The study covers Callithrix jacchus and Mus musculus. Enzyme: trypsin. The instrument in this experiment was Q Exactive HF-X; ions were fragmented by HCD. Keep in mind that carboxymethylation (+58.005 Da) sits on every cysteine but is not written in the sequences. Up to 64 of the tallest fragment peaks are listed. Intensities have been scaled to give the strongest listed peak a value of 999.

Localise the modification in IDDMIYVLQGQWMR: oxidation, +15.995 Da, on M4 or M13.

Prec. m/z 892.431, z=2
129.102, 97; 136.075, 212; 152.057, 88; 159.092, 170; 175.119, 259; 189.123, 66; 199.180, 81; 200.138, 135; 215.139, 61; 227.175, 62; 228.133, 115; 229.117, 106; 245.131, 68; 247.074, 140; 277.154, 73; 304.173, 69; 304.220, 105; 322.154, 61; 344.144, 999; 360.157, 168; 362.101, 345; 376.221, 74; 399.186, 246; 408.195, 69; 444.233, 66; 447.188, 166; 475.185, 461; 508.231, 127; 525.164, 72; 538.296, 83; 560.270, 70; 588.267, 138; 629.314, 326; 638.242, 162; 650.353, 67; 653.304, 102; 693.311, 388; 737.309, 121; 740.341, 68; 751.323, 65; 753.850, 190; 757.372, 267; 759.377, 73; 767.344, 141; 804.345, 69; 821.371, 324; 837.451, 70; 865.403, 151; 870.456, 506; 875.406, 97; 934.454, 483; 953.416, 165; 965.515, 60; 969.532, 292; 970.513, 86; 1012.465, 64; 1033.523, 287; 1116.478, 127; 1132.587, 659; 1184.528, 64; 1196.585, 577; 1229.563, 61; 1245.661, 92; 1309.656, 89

The modification sits at M13, so the peptide is IDDMIYVLQGQWM[+15.9949]R. What is seen for b4 at 475.185, y7 at 934.454 and y9 at 1196.585 fits M13 and does not fit M4.

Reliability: almost certain
Matched peaks: y1 at 175.119, y2 at 322.154, y3 at 508.231, y5 at 693.311, y6 at 821.371, y7 at 934.454, y8 at 1033.523, y9 at 1196.585, b2 at 229.117, b3 at 344.144, b4 at 475.185, b5 at 588.267, y3-CH4SO at 444.233, y5-CH4SO at 629.314, y6-CH4SO at 757.372, y6-NH3 at 804.345, y7-CH4SO at 870.456, y9-CH4SO at 1132.587, a4 at 447.188, a5 at 560.270, int MI at 245.131, int DM at 247.074, int IY at 277.154, int DMI at 360.157, int DDM at 362.101, int IYV at 376.221, int MIY at 408.195, immonium Y at 136.075, immonium W at 159.092